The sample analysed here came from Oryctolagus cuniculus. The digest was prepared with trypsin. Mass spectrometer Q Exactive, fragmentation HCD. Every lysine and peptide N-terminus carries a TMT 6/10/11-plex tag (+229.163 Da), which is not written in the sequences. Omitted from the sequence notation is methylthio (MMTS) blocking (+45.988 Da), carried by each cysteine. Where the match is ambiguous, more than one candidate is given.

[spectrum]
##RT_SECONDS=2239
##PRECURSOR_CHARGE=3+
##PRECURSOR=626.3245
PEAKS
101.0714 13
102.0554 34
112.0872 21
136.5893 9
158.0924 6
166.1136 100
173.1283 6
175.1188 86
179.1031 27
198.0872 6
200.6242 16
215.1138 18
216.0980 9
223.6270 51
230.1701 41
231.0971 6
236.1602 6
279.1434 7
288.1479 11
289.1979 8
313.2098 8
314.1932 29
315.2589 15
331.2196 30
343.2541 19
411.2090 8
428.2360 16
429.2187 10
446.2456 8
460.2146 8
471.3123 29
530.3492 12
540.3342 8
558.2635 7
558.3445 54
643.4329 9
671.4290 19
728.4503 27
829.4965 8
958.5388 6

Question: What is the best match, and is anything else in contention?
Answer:
* LQSIGTENTEEN(+0.98)RR - very high, 99%

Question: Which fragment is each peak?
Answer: 101.0714 is immonium Q, 102.0554 is immonium E, 112.0872 is immonium R-NH3, 158.0924 is y1-NH3, 166.1136 is y2^2+, 175.1188 is y1, 198.0872 is internal QS-H2O, 215.1138 is y3-NH3^2+, 216.0980 is internal QS, 223.6270 is y3^2+, 230.1701 is intact tag, 231.0971 is internal TE, 279.1434 is y4-H2O^2+, 288.1479 is y4^2+, 313.2098 is y2-H2O, 314.1932 is y2-NH3, 315.2589 is a1, 331.2196 is y2, 343.2541 is b1, 428.2360 is y3-H2O, 429.2187 is y3-NH3, 446.2456 is y3, 460.2146 is y7^2+, 471.3123 is b2, 530.3492 is a3, 540.3342 is b3-H2O, 558.2635 is y4-NH3, 558.3445 is b3, 643.4329 is a4, 671.4290 is b4, 728.4503 is b5, 829.4965 is b6, 958.5388 is b7

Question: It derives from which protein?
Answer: Fructose-bisphosphate aldolase A (ALDOA, P00883), residues 44 to 57.

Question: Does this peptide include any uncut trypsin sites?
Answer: Missed sites: 1, after R13.